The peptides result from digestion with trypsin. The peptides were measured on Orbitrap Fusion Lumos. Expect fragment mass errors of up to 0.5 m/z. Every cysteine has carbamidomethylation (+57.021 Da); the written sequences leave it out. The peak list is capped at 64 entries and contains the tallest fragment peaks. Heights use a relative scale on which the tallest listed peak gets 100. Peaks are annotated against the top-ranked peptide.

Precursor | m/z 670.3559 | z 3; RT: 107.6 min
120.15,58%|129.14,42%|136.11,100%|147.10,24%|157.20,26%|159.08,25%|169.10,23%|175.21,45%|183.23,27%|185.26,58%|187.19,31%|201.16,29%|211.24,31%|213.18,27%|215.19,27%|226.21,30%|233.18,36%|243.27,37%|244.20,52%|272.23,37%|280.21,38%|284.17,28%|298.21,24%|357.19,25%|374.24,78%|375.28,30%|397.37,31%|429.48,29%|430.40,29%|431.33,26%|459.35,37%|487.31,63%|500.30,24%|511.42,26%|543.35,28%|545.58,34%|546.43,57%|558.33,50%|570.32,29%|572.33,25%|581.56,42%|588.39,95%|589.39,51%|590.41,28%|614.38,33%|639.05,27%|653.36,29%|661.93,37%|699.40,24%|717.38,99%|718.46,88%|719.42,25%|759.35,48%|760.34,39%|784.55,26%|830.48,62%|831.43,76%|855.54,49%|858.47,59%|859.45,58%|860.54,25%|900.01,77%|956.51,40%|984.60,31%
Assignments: y1 +R = 175.21 | y3 +AQ = 374.24 | y4 +L = 487.31 | y5 +T = 588.39 | y6 +E = 717.38 | y7 +L = 830.48 | b7 = 759.35 | b8 +V = 858.47 | b9^2 +Y = 511.42 | y1-18 = 157.20 | y3-17 = 357.19 | y5-18 = 570.32 | y6-18 = 699.40 | b2 or y4^2 = 244.20 | imm. Y = 136.11
Possible peptides:
#1 KS(fo)TAETIVYSALETLAQR, 30%
#2 (fo)-KSTAETIVYSALETLAQR, 20%
#3 K(fo)STAETIVYSALETLAQR, 5%
Localization is not certain.
Precursor neutral mass: 2008.046 Da